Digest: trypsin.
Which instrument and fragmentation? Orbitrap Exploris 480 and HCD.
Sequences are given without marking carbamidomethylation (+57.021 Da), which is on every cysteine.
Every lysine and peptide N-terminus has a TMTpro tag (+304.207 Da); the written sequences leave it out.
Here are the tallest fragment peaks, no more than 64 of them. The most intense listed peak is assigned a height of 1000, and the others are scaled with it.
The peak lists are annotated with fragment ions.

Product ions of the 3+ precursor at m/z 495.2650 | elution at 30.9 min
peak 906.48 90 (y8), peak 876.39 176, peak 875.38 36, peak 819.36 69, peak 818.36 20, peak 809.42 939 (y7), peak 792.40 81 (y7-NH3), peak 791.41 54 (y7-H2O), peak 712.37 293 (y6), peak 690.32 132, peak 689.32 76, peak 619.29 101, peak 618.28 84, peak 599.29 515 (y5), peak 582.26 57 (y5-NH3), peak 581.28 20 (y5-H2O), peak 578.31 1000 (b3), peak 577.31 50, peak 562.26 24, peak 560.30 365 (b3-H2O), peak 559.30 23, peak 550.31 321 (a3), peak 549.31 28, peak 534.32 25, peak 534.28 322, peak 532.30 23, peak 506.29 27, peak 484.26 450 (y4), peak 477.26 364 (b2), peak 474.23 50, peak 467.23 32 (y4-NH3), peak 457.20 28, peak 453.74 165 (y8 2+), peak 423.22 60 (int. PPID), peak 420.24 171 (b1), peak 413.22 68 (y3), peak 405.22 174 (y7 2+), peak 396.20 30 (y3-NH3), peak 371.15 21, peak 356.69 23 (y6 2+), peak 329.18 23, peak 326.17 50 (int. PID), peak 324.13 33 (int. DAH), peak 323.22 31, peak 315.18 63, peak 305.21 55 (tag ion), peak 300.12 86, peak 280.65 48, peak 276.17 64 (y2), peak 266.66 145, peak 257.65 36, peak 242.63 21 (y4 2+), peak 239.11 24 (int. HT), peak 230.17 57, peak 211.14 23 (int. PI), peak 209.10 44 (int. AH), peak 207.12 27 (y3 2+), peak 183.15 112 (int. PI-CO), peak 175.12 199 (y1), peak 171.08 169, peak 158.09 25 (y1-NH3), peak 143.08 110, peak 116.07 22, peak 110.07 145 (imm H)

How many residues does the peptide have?
11 amino acid residues.

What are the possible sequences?
DGTPPIDAHTR (very strong)

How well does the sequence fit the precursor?
Theory gives m/z 495.2657; the error is then -1.3 ppm.